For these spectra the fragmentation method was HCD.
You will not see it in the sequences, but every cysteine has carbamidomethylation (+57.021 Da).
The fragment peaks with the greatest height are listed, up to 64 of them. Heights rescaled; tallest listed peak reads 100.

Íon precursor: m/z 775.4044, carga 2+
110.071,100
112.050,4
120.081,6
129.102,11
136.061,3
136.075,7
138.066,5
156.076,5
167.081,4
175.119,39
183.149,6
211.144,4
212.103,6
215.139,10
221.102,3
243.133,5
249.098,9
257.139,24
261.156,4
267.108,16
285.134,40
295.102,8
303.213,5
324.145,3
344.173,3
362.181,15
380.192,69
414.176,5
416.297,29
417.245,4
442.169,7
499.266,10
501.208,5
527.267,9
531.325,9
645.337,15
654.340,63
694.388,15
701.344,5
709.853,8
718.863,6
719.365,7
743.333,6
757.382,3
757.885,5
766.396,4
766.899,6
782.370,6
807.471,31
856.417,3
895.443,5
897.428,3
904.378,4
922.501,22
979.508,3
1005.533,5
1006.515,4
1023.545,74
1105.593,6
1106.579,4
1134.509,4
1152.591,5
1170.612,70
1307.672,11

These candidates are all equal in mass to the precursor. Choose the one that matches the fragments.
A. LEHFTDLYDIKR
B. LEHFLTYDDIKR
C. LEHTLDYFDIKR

Choice A (LEHFTDLYDIKR). The number of matched b and y ions is 17 for A, 13 for B and 11 for C.

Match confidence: secure
Peak assignments:
110.071	Imm-H
1023.545	y(8)
1170.612	y(9)
380.192	b(3)
654.340	y(10)^2+
285.134	internal HF
175.119	y(1)
807.471	y(6)
416.297	y(3)
257.139	internal HF-CO
922.501	y(7)
267.108	internal EH
362.181	b(3)-H2O
694.388	y(5)
645.337	y(10)-H2O^2+
1307.672	y(10)
215.139	a(2)
249.098	internal EH-H2O
531.325	y(4)
709.853	y(11)-H2O^2+
719.365	y(11)^2+ isotope
136.075	Imm-Y
120.081	Imm-F
718.863	y(11)^2+
766.899	prec-H2O^2+ isotope
743.333	b(6)
243.133	b(2)
1005.533	y(8)-H2O
501.208	internal HFTD
303.213	y(2)
414.176	internal EHF
766.396	prec-H2O^2+
1006.515	y(8)-NH3
1134.509	b(9)
856.417	b(7)